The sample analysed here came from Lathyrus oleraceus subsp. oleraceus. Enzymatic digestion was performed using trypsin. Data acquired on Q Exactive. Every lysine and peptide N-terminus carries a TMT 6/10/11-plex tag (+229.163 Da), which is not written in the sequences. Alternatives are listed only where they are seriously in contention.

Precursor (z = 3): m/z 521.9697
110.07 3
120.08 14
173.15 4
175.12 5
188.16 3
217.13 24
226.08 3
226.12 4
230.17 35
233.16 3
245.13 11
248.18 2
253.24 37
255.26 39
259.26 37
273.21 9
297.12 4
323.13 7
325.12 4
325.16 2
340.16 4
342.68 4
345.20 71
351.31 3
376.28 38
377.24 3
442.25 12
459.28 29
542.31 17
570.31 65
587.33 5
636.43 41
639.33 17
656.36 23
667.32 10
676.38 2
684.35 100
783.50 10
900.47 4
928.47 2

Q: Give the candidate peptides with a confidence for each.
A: DPQNPFIFK
Reliability: near certain

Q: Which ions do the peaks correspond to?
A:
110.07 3 unassigned
120.08 14 Imm-F
173.15 4 unassigned
175.12 5 unassigned
188.16 3 unassigned
217.13 24 int. PF-CO
226.08 3 unassigned
226.12 4 int. PQ
230.17 35 tag ion
233.16 3 unassigned
245.13 11 int. PF
248.18 2 unassigned
253.24 37 unassigned
255.26 39 unassigned
259.26 37 unassigned
273.21 9 unassigned
297.12 4 unassigned
323.13 7 unassigned
325.12 4 unassigned
325.16 2 unassigned
340.16 4 int. PQN
342.68 4 unassigned
345.20 71 b(1)
351.31 3 unassigned
376.28 38 y(1)
377.24 3 unassigned
442.25 12 b(2)
459.28 29 unassigned
542.31 17 a(3)
570.31 65 b(3)
587.33 5 unassigned
636.43 41 y(3)
639.33 17 unassigned
656.36 23 a(4)
667.32 10 b(4)-NH3
676.38 2 unassigned
684.35 100 b(4)
783.50 10 y(4)
900.47 4 a(6)
928.47 2 b(6)

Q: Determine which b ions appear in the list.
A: b1, b2, b3, b4 and b6.

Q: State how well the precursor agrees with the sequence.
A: The mass error is +0.6 ppm, as the calculated m/z is 521.9694.